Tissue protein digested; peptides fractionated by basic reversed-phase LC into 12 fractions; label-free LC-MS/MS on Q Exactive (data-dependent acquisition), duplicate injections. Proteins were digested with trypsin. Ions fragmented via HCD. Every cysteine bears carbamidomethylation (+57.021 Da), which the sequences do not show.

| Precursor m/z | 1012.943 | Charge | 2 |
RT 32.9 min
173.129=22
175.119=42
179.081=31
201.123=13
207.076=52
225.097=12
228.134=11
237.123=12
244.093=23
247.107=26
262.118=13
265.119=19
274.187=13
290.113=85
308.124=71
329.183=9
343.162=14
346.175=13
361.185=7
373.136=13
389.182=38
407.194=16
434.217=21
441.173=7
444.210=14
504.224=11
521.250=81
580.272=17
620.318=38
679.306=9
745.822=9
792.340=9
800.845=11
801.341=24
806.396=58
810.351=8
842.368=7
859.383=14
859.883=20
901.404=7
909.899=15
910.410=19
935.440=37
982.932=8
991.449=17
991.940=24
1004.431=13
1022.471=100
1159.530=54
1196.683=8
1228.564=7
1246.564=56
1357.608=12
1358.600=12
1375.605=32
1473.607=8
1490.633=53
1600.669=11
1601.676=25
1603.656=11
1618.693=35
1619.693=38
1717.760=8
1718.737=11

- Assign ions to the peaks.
  y8 1022.471, b2-H2O 290.113, y4 521.250, b2 308.124, y6 806.396, y10 1246.564, y9 1159.530, y12 1490.633, b1 207.076, y1 175.119, y13+i 1619.693, y5 620.318, b3-H2O 389.182, y7 935.440, y13 1618.693, y11 1375.605, a1 179.081, y13-NH3 1601.676, y13-NH3^2 801.341, internal QD 244.093, internal TV-CO 173.129, y3 434.217, y14^2+i 859.883, y9^2 580.272, b3 407.194, y15^2 909.899, internal VQD 343.162, internal TVQD 444.210, y14^2 859.383, internal TV 201.123, internal QDE 373.136, precursor-NH3^2 1004.431, y2 274.187, internal SH 225.097, internal VQ 228.134, y13-H2O 1600.669, y13-H2O^2 800.845, y4-NH3 504.224, internal TVQ 329.183, y11-H2O^2 679.306, y12^2 745.822, y14 1717.760, y12-NH3 1473.607, internal ESHS 441.173

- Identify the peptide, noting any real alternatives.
  [Carbamyl]-YTVQDESHSEWVSCVR
Confidence: confident, 99%

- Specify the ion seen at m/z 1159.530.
  mz=1159.530; ion=y9; description=the last 9 residues (HSEWVSCVR), charge 1+

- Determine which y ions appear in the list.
  y1, y2, y3, y4, y5, y6, y7, y8, y9, y10, y11, y12, y13, y14 and y15.

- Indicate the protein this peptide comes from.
  Small ribosomal subunit protein RACK1 (RACK1, P63244), residues 140 to 155.